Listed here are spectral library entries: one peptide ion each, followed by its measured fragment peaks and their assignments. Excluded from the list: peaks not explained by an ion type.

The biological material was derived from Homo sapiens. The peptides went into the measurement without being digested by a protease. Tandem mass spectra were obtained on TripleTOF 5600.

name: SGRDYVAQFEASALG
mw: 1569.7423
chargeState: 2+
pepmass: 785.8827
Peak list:
{101.073, 24%} (Imm-Q)
{136.076, 85%} (Imm-Y)
{678.323, 60%} (b6)
{682.811, 24%} (b13-H2O 2+)
{749.360, 32%} (b7)
{877.417, 100%} (b8)
{1024.488, 74%} (b9)
{1153.516, 31%} (b10)
{1224.579, 46%} (b11)
{1293.579, 51%} (b12-H2O)
{1382.633, 24%} (b13)
Match confidence: 99%

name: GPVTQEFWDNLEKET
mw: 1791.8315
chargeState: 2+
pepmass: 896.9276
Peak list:
{120.080, 18%} (Imm-F)
{127.089, 60%} (a2)
{155.083, 100%} (b2)
{159.094, 18%} (Imm-W)
{226.156, 36%} (a3)
{236.138, 18%} (b3-H2O)
{254.149, 27%} (b3)
{337.191, 32%} (b4-H2O)
{355.198, 23%} (b4)
{377.199, 44%} (y3)
{387.183, 20%} (int. EKE)
{416.157, 18%} (int. WDN)
{465.242, 20%} (b5-H2O)
{483.264, 18%} (b5)
{506.244, 18%} (y4)
{612.289, 17%} (b6)
{733.376, 28%} (y6)
{759.370, 23%} (b7)
{848.397, 23%} (y7)
{1034.484, 30%} (y8)
{1181.556, 28%} (y9)
{1287.626, 18%} (b11)
{1292.591, 24%} (y10-H2O)
{1310.589, 44%} (y10)
{1420.631, 25%} (y11-H2O)
{1438.636, 25%} (y11)
Match confidence: 99%

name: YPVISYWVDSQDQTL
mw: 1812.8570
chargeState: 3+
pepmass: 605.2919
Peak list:
{136.078, 76%} (Imm-Y)
{233.124, 35%} (a2)
{233.155, 45%} (y2)
{331.126, 35%} (int. DSQ)
{360.185, 45%} (b3)
{560.287, 36%} (b5)
{673.308, 31%} (y6-H2O)
{695.378, 37%} (a6)
{705.371, 41%} (b6-H2O)
{723.373, 39%} (b6)
{746.397, 39%} (int. PVISYW)
{788.350, 36%} (y7-H2O)
{909.458, 100%} (b7)
{1123.553, 30%} (b9)
{1453.662, 27%} (b12)
{1682.768, 46%} (b14)
Match confidence: 99%